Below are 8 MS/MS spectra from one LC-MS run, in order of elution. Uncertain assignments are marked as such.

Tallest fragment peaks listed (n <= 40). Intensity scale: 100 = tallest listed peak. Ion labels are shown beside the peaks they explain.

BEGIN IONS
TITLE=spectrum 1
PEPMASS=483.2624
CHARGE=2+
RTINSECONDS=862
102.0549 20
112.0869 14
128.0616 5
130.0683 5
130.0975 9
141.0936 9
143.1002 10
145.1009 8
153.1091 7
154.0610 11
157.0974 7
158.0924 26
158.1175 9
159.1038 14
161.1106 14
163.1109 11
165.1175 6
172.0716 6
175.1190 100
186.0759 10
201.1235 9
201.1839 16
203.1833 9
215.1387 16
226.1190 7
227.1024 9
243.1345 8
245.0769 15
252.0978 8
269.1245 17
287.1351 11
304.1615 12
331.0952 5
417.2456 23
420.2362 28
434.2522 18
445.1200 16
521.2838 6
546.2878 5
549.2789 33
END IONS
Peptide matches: no confident match
Measured neutral mass: 964.510 Da

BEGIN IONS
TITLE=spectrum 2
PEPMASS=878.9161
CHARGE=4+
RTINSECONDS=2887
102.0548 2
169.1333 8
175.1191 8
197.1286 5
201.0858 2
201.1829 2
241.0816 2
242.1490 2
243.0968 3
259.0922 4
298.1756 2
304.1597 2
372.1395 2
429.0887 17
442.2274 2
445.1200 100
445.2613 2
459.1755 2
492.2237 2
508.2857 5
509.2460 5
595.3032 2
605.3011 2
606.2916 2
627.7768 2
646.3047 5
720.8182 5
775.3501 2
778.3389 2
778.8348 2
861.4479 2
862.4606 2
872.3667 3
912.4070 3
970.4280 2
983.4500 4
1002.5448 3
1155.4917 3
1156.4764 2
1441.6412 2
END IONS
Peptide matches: no peptide assigned
Measured neutral mass: 3511.635 Da

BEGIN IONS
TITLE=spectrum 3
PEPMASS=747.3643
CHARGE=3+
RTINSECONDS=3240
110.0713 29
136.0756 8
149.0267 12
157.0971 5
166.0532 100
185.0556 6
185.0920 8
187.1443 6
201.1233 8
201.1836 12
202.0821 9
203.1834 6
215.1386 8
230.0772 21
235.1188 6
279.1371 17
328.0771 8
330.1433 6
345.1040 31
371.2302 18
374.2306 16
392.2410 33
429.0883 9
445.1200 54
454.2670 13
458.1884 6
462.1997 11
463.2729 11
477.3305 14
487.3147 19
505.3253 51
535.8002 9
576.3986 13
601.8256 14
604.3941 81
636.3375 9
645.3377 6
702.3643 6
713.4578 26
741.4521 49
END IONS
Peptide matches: not identified
Measured neutral mass: 2239.071 Da

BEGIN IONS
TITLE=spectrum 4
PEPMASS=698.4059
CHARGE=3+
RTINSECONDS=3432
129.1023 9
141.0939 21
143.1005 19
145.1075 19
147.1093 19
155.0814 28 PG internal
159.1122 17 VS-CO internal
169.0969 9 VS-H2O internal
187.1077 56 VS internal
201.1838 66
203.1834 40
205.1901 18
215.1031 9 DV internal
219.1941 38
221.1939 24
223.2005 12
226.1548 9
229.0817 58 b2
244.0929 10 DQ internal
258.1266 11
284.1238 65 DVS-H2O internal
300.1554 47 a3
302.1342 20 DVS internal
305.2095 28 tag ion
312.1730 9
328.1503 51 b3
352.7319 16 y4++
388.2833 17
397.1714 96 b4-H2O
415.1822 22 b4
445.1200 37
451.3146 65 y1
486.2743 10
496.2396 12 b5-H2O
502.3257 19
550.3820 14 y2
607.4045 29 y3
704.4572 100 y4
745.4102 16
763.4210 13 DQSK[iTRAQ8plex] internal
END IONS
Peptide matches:
1) [Acetyl]-ADVSVDQSK[iTRAQ8plex]LPGVK[iTRAQ8plex] [very strong]
Bonds covered: 7 of 13
From protein: Coiled-coil domain-containing protein 50 (Ccdc50, Q810U0)
Measured neutral mass: 2092.196 Da

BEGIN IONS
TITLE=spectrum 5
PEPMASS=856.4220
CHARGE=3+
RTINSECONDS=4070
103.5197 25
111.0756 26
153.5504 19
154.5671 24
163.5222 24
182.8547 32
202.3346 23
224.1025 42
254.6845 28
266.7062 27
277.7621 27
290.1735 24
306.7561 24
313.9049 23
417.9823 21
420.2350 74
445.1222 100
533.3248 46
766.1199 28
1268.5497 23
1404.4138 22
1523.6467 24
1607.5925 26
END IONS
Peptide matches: none found
Measured neutral mass: 2566.244 Da

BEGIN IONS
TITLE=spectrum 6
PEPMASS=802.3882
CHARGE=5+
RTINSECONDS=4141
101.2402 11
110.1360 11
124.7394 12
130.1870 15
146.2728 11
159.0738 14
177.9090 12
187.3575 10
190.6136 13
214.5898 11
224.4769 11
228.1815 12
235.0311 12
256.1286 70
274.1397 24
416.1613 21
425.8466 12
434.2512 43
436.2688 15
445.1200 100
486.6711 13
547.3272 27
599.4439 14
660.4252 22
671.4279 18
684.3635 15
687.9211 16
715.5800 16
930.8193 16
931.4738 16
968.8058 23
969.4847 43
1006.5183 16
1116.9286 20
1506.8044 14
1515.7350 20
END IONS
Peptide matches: unknown
Measured neutral mass: 4006.905 Da

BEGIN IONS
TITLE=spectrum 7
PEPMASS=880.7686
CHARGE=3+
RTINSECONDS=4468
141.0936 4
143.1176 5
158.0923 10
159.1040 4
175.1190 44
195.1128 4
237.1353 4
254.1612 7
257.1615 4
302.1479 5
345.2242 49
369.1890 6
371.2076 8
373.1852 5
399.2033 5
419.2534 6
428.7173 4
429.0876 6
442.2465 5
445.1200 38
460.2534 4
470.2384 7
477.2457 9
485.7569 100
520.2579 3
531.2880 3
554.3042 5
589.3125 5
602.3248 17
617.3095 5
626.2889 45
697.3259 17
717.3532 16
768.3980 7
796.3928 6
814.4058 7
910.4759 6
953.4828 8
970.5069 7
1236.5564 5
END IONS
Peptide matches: none found
Measured neutral mass: 2639.284 Da

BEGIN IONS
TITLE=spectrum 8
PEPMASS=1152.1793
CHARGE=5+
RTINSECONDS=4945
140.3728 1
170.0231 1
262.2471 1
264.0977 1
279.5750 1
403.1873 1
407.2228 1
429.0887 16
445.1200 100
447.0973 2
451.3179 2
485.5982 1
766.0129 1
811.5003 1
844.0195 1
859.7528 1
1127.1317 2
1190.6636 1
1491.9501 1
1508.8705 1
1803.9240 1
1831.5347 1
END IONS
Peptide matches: none found
Measured neutral mass: 5755.860 Da

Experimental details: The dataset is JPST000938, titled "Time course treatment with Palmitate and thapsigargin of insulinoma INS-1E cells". This one is from Rattus rattus. Recorded for this sample: material: INS-1E insulinoma cells; strain: INS-1E. For digestion, trypsin was used. These are HCD spectra acquired on LTQ Orbitrap Velos.